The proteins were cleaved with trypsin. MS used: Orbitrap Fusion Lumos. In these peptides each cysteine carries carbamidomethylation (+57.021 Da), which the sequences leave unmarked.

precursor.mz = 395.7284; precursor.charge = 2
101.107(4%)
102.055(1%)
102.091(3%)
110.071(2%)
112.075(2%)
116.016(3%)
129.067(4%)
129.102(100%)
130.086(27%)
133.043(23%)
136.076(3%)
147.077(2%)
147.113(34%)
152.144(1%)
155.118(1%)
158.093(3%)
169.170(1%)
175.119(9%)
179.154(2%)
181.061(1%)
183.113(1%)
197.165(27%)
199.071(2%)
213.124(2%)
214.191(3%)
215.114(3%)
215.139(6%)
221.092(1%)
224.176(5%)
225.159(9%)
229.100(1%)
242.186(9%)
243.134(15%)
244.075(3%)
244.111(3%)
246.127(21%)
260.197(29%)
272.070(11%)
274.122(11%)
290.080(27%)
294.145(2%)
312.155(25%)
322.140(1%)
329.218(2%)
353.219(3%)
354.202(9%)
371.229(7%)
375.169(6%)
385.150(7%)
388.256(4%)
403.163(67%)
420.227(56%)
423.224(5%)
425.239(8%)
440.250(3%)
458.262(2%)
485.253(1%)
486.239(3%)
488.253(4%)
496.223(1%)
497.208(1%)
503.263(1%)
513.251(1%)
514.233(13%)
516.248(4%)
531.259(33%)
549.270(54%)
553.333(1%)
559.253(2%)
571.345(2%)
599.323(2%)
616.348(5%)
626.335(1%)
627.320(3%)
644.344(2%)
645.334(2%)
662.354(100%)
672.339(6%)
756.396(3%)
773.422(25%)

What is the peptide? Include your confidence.
1) KLEMAAK: probable, 85%

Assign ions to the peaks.
* 129.10 = y1-H2O
* 662.35 = y6
* 403.16 = int(EMAA)
* 420.23 = y4
* 549.27 = y5
* 147.11 = y1
* 531.26 = y5-H2O
* 130.09 = y1-NH3
* 243.13 = int(LE)
* 274.12 = int(MAA)
* 242.19 = b2
* 354.20 = b3-NH3
* 225.16 = b2-NH3
* 371.23 = b3
* 215.14 = int(LE-CO)
* 224.18 = b2-H2O
* 616.35 = a6
* 101.11 = a1
* 627.32 = b6-NH3
* 214.19 = a2
* 353.22 = b3-H2O
* 644.34 = b6
* 645.33 = y6-NH3
* 626.34 = b6-H2O
* 102.06 = immonium E

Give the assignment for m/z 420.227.
The ion y4 accounts for m/z 420.227: the last 4 residues (MAAK), charge 1+.

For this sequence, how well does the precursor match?
From the calculated m/z, 395.7282, an error of +0.5 ppm follows.

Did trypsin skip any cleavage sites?
The missed-cleavage count is 1, with no cut after K1.